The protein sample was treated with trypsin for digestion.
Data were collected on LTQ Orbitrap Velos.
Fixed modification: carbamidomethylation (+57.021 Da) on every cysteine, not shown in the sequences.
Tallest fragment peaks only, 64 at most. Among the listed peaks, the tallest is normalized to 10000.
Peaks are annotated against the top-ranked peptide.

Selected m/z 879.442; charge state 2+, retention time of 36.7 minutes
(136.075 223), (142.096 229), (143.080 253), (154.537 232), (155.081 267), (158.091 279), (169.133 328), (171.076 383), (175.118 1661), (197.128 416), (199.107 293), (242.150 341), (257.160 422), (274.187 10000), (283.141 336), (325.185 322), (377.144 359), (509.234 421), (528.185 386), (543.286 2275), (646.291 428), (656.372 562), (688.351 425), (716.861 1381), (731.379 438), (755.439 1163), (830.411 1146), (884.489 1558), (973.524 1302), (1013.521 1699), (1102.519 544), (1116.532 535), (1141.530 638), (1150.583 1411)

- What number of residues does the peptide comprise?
  17 residues long.

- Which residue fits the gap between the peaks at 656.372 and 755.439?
  Observed difference: 99.067. Matching residue: valine (V). Residue mass: 99.068.

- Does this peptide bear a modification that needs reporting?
  No, there is none to report.

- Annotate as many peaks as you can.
  * 175.118 = y1 +R
* 274.187 = y2 +V
* 543.286 = y5 +PGD
* 656.372 = y6 +L
* 755.439 = y7 +V
* 884.489 = y8 +E
* 1013.521 = y9 +E
* 1150.583 = y10 +H
* 688.351 = y13^2+ +PGA
* 716.861 = y14^2+ +G
* 197.128 = b2 +VP
* 1102.519 = b11
* 158.091 = y1-17
* 257.160 = y2-17
* 169.133 = a2
* 155.081 = internal GP
* 283.141 = internal GPGA
* 509.234 = internal PEGPGA

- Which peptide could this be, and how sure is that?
    VPEGPGAHEEVLPGDVR, 0.99

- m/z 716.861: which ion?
  For m/z 716.861, the assignment is y14^2+: the last 14 residues (GPGAHEEVLPGDVR), charge 2+.

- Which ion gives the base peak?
  m/z 274.187 is labelled y2, which refers to the last 2 residues (VR), charge 1+.

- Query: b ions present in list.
  b2 and b11.

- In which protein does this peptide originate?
  Tenascin-X (TNXB, P22105), residues 997 to 1013.